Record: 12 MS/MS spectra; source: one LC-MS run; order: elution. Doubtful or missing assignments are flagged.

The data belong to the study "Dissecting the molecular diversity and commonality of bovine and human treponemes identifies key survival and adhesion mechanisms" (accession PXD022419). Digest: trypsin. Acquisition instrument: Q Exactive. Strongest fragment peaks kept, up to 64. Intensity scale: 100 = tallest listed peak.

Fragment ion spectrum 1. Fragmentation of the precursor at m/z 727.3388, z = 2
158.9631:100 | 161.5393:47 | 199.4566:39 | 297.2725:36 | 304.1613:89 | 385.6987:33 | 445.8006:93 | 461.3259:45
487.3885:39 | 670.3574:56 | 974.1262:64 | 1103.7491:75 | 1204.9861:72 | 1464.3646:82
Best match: YEQDKTNRDER
Certainty: about even
Identified fragments: 304.1613 [y2]

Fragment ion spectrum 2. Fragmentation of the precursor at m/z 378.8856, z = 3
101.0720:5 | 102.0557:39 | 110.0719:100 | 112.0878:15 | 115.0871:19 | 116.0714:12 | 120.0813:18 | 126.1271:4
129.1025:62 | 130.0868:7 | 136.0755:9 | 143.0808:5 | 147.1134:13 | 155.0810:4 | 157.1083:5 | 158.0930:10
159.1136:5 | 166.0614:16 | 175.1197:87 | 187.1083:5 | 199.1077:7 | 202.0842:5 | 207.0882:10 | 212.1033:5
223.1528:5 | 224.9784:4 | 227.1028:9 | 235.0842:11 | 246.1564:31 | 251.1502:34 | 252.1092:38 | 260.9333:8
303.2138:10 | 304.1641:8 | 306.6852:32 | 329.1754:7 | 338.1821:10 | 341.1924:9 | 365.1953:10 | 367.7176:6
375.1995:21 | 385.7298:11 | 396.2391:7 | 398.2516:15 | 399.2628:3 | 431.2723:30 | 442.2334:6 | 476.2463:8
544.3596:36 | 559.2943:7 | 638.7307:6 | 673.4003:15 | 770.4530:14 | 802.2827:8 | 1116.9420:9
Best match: IHNPELQKR
Certainty: almost certain
Formula: C49H83N17O14
Bond coverage: 8 of 8
Identified fragments: 101.0720 [imm(Q)] | 102.0557 [imm(E)] | 110.0719 [imm(H)] | 112.0878 [imm(R-NH3)] | 157.1083 [y1-H2O] | 158.0930 [y1-NH3] | 175.1197 [y1] | 199.1077 [PE-CO internal] | 212.1033 [NP internal] | 223.1528 [a2] | 227.1028 [PE internal] | 251.1502 [b2] | 252.1092 [HN internal] | 303.2138 [y2] | 341.1924 [y8³⁺] | 365.1953 [b3] | 385.7298 [y6²⁺] | 431.2723 [y3] | 544.3596 [y4] | 673.4003 [y5] | 770.4530 [y6]

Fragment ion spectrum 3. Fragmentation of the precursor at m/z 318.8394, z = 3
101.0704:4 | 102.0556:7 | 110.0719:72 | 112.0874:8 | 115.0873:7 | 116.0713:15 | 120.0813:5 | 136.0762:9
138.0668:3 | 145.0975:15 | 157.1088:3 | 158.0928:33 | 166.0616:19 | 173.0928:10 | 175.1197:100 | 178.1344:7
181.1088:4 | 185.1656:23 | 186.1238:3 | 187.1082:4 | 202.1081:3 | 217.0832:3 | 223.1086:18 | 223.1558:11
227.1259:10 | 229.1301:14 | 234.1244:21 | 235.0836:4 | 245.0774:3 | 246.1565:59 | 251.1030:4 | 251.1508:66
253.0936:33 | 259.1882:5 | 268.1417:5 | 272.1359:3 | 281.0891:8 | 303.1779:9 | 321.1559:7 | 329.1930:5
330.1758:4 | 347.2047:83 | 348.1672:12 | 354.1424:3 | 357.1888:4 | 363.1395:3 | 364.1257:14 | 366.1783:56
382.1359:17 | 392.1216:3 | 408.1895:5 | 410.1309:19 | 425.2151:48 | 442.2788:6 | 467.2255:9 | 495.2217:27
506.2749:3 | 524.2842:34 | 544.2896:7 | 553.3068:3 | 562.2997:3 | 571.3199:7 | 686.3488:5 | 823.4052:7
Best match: LHDELTAR
Certainty: almost certain
Formula: C40H67N13O14
Bond coverage: 6 of 7
Identified fragments: 102.0556 [imm(E)] | 110.0719 [imm(H)] | 112.0874 [imm(R-NH3)] | 145.0975 [TA-CO internal] | 157.1088 [y1-H2O] | 158.0928 [y1-NH3] | 173.0928 [TA internal] | 175.1197 [y1] | 217.0832 [DE-CO internal] | 223.1558 [a2] | 229.1301 [y2-NH3] | 245.0774 [DE internal] | 246.1565 [y2] | 251.1508 [b2] | 253.0936 [HD internal] | 329.1930 [y3-H2O] | 330.1758 [y3-NH3] | 347.2047 [y3] | 348.1672 [b3-H2O] | 364.1257 [HDE-H2O internal] | 366.1783 [b3] | 382.1359 [HDE internal] | 442.2788 [y4-H2O] | 467.2255 [a4] | 495.2217 [b4] | 571.3199 [y5-H2O] | 686.3488 [y6-H2O] | 823.4052 [y7-H2O]

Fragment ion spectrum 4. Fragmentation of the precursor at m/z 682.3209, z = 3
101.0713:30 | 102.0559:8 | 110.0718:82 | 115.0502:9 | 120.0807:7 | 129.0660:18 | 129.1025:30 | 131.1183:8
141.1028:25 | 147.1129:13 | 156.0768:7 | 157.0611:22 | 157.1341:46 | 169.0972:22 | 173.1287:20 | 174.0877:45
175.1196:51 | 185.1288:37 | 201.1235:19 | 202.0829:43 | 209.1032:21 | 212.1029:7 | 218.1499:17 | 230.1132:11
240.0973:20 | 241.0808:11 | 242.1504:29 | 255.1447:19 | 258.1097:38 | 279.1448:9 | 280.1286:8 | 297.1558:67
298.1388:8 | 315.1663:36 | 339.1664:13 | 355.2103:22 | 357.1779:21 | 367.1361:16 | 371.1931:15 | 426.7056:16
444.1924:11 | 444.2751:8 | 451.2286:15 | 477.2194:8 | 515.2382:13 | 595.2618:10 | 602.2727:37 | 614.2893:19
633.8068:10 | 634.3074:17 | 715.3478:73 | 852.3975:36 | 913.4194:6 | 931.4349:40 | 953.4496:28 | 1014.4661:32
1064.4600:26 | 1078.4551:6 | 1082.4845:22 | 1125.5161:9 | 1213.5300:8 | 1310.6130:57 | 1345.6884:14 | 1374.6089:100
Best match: NSLQEVPAQM[Oxidation]SELSC[Carbamidomethyl]HAK
Certainty: almost certain
Formula: C83H137N25O31S2
Bond coverage: 11 of 17
Identified fragments: 101.0713 [imm(Q)] | 102.0559 [imm(E)] | 110.0718 [imm(H)] | 129.1025 [y1-H2O] | 141.1028 [PA-CO internal] | 147.1129 [y1] | 169.0972 [PA internal] | 174.0877 [a2] | 201.1235 [y2-NH3] | 202.0829 [b2] | 209.1032 [HA internal] | 218.1499 [y2] | 230.1132 [QE-CO internal] | 240.0973 [QE-H2O internal] | 242.1504 [LQ internal] | 258.1097 [QE internal] | 297.1558 [b3-H2O] | 298.1388 [b3-NH3] | 315.1663 [b3] | 339.1664 [QEV-H2O internal] | 355.2103 [y3] | 357.1779 [QEV internal] | 371.1931 [LQE internal] | 444.1924 [PAQM[Oxidation] internal] | 515.2382 [y4] | 595.2618 [y10-NH3²⁺] | 602.2727 [y5] | 715.3478 [y6] | 913.4194 [y8-H2O] | 931.4349 [y8] | 1014.4661 [y9-CH4SO] | 1078.4551 [y9] | 1310.6130 [y12-CH4SO] | 1374.6089 [y12]

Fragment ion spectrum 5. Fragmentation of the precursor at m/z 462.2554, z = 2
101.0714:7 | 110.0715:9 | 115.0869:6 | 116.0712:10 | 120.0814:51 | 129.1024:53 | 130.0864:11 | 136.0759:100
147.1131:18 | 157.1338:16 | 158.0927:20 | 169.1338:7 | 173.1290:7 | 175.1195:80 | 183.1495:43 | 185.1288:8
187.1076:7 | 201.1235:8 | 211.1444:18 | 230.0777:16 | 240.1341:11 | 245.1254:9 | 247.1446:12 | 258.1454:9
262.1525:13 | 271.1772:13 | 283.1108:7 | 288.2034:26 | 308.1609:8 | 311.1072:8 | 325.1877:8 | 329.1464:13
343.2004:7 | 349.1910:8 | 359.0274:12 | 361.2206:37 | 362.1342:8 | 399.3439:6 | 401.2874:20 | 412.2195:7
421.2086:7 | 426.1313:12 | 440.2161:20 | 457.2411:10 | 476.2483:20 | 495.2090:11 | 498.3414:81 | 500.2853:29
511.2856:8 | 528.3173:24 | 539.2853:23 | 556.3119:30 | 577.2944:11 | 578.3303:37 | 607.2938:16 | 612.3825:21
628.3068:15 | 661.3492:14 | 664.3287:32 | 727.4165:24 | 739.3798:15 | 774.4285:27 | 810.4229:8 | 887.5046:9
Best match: LAGYGIAMK
Certainty: more likely than not
Identified fragments: 129.1024 [y1-H2O] | 130.0864 [y1-NH3] | 136.0759 [imm(Y)] | 147.1131 [y1] | 157.1338 [a2] | 185.1288 [b2] | 349.1910 [y3] | 739.3798 [y7] | 810.4229 [y8]
Another precursor seems to contribute: KEWYISTDVSR (3+), giving 175.1195 [y1] | 258.1454 [b2] | 262.1525 [y2] | 361.2206 [y3] | 476.2483 [y4] | 577.2944 [y5] | 664.3287 [y6]

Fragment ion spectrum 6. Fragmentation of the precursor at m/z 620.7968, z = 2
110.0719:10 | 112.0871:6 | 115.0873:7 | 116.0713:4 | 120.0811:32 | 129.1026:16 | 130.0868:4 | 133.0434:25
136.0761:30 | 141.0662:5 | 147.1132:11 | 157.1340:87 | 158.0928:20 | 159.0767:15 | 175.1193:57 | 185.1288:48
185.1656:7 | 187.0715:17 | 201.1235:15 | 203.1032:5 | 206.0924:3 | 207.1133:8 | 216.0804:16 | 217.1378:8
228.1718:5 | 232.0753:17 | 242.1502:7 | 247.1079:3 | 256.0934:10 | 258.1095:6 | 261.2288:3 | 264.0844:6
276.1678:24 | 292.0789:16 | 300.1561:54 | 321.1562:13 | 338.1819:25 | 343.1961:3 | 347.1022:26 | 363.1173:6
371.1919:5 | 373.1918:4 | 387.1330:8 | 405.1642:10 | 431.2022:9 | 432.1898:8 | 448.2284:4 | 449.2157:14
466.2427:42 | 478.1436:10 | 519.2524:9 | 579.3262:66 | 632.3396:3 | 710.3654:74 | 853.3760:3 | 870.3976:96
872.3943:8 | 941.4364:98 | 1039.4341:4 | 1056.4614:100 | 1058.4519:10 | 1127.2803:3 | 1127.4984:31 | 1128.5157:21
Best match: LADAC[Carbamidomethyl]MIQYR
Certainty: almost certain
Formula: C52H85N15O16S2
Bond coverage: 9 of 9
Identified fragments: 112.0871 [imm(R-NH3)] | 133.0434 [imm(C(cam))] | 136.0761 [imm(Y)] | 157.1340 [a2] | 158.0928 [y1-NH3] | 159.0767 [AD-CO internal] | 175.1193 [y1] | 185.1288 [b2] | 187.0715 [AD internal] | 232.0753 [AC[Carbamidomethyl] internal] | 242.1502 [IQ internal] | 258.1095 [ADA internal] | 264.0844 [C[Carbamidomethyl]M-CO internal] | 292.0789 [C[Carbamidomethyl]M internal] | 300.1561 [b3] | 321.1562 [y2-NH3] | 338.1819 [y2] | 343.1961 [a4] | 347.1022 [DAC[Carbamidomethyl] internal] | 363.1173 [AC[Carbamidomethyl]M internal] | 371.1919 [b4] | 373.1918 [MIQ internal] | 405.1642 [C[Carbamidomethyl]MI internal] | 448.2284 [y3-H2O] | 449.2157 [y3-NH3] | 466.2427 [y3] | 478.1436 [DAC[Carbamidomethyl]M internal] | 579.3262 [y4] | 710.3654 [y5] | 853.3760 [y6-NH3] | 870.3976 [y6] | 941.4364 [y7] | 1039.4341 [y8-NH3] | 1056.4614 [y8] | 1127.4984 [y9]

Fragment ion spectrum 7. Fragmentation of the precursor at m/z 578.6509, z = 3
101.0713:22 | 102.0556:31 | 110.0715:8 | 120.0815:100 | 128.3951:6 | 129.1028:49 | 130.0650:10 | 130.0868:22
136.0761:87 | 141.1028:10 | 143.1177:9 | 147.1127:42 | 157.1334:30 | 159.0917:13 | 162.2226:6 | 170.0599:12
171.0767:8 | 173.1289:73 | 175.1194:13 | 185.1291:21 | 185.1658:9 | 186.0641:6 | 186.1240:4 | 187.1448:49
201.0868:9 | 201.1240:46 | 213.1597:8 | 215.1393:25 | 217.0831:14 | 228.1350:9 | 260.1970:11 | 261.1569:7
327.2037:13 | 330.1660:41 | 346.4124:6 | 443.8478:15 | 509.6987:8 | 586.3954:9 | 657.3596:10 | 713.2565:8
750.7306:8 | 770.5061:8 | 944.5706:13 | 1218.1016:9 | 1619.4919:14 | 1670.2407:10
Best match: SLEVYQDEALNVIIK
Certainty: almost certain
Formula: C78H128N18O26
Bond coverage: 7 of 14
Identified fragments: 101.0713 [imm(Q)] | 102.0556 [imm(E)] | 129.1028 [y1-H2O] | 130.0868 [y1-NH3] | 136.0761 [imm(Y)] | 147.1127 [y1] | 157.1334 [AL-CO internal] | 173.1289 [a2] | 185.1291 [AL internal] | 185.1658 [VI-CO internal] | 187.1448 [y3²⁺] | 201.0868 [EA internal] | 201.1240 [b2] | 213.1597 [VI internal] | 228.1350 [LN internal] | 260.1970 [y2] | 327.2037 [LNV internal] | 330.1660 [b3] | 586.3954 [y5] | 770.5061 [y7]

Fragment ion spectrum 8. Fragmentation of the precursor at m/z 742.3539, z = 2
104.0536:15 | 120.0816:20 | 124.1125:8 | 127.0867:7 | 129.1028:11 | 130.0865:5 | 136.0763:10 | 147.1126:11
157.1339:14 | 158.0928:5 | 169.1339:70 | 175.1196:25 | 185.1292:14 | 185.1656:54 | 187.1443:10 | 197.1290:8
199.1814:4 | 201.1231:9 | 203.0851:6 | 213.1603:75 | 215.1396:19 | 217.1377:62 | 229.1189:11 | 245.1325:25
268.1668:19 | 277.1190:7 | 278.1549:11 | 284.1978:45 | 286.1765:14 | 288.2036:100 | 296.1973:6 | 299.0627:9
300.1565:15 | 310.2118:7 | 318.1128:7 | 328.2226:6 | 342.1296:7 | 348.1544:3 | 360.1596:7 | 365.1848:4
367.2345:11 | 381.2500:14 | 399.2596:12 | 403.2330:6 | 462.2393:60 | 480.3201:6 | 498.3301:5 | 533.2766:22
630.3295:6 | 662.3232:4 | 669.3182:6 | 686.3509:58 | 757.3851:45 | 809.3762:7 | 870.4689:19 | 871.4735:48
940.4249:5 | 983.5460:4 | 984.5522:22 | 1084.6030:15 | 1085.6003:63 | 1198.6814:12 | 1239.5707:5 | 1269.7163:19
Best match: LMLDAMFEAPSMK
Certainty: almost certain
Formula: C65H106N14O19S3
Bond coverage: 9 of 12
Identified fragments: 104.0536 [imm(M)] | 120.0816 [imm(F)] | 129.1028 [y1-H2O] | 130.0865 [y1-NH3] | 147.1126 [y1] | 217.1377 [a2] | 245.1325 [b2] | 278.1549 [y2] | 300.1565 [LDA internal] | 318.1128 [DAM internal] | 348.1544 [y3-NH3] | 360.1596 [MLD internal] | 365.1848 [y3] | 462.2393 [y4] | 533.2766 [y5] | 662.3232 [y6] | 809.3762 [y7] | 940.4249 [y8] | 1239.5707 [y11]

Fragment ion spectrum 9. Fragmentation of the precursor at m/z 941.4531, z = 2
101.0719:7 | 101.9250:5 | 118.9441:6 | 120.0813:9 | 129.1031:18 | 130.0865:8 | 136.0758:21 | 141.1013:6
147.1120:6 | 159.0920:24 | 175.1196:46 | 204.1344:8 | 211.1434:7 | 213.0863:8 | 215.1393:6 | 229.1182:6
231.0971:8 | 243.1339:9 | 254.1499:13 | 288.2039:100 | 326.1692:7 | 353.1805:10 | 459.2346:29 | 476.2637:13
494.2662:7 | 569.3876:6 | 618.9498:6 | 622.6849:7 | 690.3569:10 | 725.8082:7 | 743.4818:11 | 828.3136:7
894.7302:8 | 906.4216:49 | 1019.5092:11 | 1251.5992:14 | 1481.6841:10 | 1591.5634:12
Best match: ASIETETMISEWTDLR
Certainty: highly likely
Formula: C80H128N20O30S
Bond coverage: 7 of 15
Identified fragments: 159.0920 [imm(W)] | 175.1196 [y1] | 213.0863 [ET-H2O internal] | 215.1393 [IE-CO internal] | 229.1182 [DL internal] | 231.0971 [ET internal] | 243.1339 [IE internal] | 254.1499 [b3-H2O] | 288.2039 [y2] | 690.3569 [y5] | 906.4216 [y7] | 1019.5092 [y8] | 1251.5992 [y10] | 1481.6841 [y12]

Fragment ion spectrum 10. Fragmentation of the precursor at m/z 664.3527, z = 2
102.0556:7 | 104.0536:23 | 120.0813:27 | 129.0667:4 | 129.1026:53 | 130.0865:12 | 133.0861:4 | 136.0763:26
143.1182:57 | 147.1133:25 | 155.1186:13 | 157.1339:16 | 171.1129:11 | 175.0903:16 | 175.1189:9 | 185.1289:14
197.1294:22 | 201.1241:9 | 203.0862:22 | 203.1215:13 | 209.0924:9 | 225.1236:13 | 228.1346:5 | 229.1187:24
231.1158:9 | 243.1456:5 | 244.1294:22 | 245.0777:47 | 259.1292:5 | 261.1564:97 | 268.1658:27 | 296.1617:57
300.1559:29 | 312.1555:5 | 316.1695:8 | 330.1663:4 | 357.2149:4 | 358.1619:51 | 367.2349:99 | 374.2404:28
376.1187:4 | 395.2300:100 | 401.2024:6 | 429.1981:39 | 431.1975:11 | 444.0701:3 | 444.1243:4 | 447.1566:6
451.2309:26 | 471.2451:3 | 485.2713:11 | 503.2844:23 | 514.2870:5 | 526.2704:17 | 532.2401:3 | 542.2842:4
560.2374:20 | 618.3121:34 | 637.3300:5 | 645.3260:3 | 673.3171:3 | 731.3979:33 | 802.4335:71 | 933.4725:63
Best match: [Gln->pyro-Glu]-QLAVMALDEINK
Certainty: almost certain
Formula: C58H98N14O19S
Bond coverage: 10 of 11
Identified fragments: 102.0556 [imm(E)] | 104.0536 [imm(M)] | 129.1026 [y1-H2O] | 130.0865 [y1-NH3] | 143.1182 [AV-CO internal] | 147.1133 [y1] | 157.1339 [LA-CO internal] | 171.1129 [AV internal] | 175.0903 [MA-CO internal] | 185.1289 [LA internal] | 197.1294 [a2] | 201.1241 [LD-CO internal] | 203.0862 [MA internal] | 203.1215 [VM-CO internal] | 225.1236 [b2] | 228.1346 [IN internal] | 229.1187 [LD internal] | 231.1158 [VM internal] | 243.1456 [y2-H2O] | 244.1294 [y2-NH3] | 245.0777 [DE internal] | 261.1564 [y2] | 268.1658 [a3] | 296.1617 [b3] | 300.1559 [ALD internal] | 316.1695 [MAL internal] | 357.2149 [y3-NH3] | 358.1619 [LDE internal] | 367.2349 [a4] | 374.2404 [y3] | 395.2300 [b4] | 429.1981 [ALDE internal] | 431.1975 [MALD internal] | 471.2451 [LDEI internal] | 485.2713 [y4-H2O] | 503.2844 [y4] | 526.2704 [b5] | 618.3121 [y5] | 731.3979 [y6] | 802.4335 [y7] | 933.4725 [y8]

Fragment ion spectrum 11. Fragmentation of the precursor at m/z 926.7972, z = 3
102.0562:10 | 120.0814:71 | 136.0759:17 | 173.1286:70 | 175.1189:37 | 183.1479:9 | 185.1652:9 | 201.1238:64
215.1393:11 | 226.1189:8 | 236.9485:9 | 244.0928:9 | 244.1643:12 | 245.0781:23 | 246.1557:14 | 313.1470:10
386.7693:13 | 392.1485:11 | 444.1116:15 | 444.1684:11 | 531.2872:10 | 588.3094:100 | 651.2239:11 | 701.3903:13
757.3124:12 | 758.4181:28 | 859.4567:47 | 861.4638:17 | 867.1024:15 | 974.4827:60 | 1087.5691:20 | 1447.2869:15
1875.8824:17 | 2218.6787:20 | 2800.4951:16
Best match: TVLTAADEADTLVFDEIDTGIGGEVAR
Certainty: highly likely
Formula: C119H192N30O46
Bond coverage: 10 of 26
Identified fragments: 102.0562 [imm(E)] | 120.0814 [imm(F)] | 173.1286 [a2] | 175.1189 [y1] | 201.1238 [b2] | 215.1393 [LT internal] | 244.0928 [GGE internal] | 245.0781 [DE internal] | 246.1557 [y2] | 531.2872 [y5] | 588.3094 [y6] | 701.3903 [y7] | 758.4181 [y8] | 859.4567 [y9] | 974.4827 [y10] | 1087.5691 [y11]

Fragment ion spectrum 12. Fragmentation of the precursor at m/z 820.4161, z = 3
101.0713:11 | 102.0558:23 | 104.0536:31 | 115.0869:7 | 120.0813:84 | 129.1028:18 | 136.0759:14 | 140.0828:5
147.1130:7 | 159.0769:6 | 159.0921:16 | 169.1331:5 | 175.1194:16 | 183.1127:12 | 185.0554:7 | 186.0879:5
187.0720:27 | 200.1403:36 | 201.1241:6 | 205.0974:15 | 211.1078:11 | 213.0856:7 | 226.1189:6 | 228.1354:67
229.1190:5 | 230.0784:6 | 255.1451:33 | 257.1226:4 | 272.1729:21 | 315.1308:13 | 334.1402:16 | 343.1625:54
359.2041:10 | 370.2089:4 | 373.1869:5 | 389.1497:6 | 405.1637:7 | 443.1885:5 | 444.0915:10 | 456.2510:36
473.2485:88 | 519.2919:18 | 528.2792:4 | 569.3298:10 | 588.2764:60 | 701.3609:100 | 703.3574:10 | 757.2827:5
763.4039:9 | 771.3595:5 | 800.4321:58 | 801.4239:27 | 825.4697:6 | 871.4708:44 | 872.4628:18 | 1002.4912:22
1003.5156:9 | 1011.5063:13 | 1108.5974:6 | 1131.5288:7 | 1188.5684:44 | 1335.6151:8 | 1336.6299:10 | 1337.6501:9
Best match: NLDILQQGEIFGEMAVLDNSPR
Certainty: almost certain
Formula: C106H171N29O36S
Bond coverage: 15 of 21
Identified fragments: 101.0713 [imm(Q)] | 102.0558 [imm(E)] | 104.0536 [imm(M)] | 120.0813 [imm(F)] | 159.0769 [GE-CO internal] | 175.1194 [y1] | 186.0879 [QG internal] | 187.0720 [GE internal] | 200.1403 [a2] | 201.1241 [LD-CO internal] | 205.0974 [FG internal] | 211.1078 [b2-NH3] | 228.1354 [b2] | 229.1190 [LD internal] | 230.0784 [DN internal] | 255.1451 [y2-NH3] | 272.1729 [y2] | 315.1308 [QGE internal] | 334.1402 [FGE internal] | 343.1625 [b3] | 359.2041 [y3] | 370.2089 [LQQ internal] | 389.1497 [GEMA internal] | 443.1885 [QQGE internal] | 456.2510 [b4] | 473.2485 [y4] | 569.3298 [b5] | 588.2764 [y5] | 701.3609 [y6] | 800.4321 [y7] | 871.4708 [y8] | 1002.4912 [y9] | 1011.5063 [b9] | 1188.5684 [y11]